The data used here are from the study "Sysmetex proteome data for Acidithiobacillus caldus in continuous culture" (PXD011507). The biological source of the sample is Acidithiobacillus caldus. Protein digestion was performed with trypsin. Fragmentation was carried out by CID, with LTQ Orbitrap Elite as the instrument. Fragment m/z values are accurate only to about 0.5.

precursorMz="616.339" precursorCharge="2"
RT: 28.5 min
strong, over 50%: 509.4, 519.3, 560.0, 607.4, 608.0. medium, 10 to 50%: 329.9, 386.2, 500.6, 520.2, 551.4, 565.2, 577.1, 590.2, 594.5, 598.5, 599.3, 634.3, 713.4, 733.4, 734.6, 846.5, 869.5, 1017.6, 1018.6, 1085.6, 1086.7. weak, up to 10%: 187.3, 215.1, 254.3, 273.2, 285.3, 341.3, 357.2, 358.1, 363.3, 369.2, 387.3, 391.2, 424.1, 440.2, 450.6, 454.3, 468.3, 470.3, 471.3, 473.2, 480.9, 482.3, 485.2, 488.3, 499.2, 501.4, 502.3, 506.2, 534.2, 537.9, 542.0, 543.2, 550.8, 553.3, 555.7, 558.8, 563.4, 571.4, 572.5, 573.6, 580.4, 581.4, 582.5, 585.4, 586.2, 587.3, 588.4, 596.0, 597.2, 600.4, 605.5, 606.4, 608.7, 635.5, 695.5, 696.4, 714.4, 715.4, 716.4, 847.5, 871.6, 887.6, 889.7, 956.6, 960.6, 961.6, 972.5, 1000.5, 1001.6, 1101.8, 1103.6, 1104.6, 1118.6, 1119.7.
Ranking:
- ITGNLVDRSEK: very strong, 99%
PTMs: none
Theoretical neutral mass: 1230.6568 Da
Matched intensity: 63%
Cleavages seen: 10 of 10
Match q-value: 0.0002
Organism: Acidithiobacillus caldus
Residues the ladder does not order: none
Ion assignments: 215.1 is b2, 363.3 is y3, 369.2 is b4-NH3, 386.2 is b4, 387.3 is b4 isotope, 482.3 is b5-NH3, 499.2 is b5, 502.3 is y4-NH3, 509.4 is y9++, 519.3 is y4, 520.2 is y4 isotope, 560.0 is y10++, 580.4 is b6-H2O, 581.4 is b6-NH3, 598.5 is b6, 607.4 is precursor-H2O++, 634.3 is y5, 635.5 is y5 isotope, 695.5 is b7-H2O, 696.4 is b7-NH3, 713.4 is b7, 714.4 is b7 isotope, 715.4 is y6-H2O, 733.4 is y6, 846.5 is y7, 847.5 is y7 isotope, 869.5 is b8, 956.6 is b9, 960.6 is y8, 961.6 is y8 isotope, 1000.5 is y9-NH3, 1001.6 is y9-NH3 isotope, 1017.6 is y9, 1018.6 is y9 isotope, 1085.6 is b10, 1086.7 is b10 isotope, 1118.6 is y10, 1119.7 is y10 isotope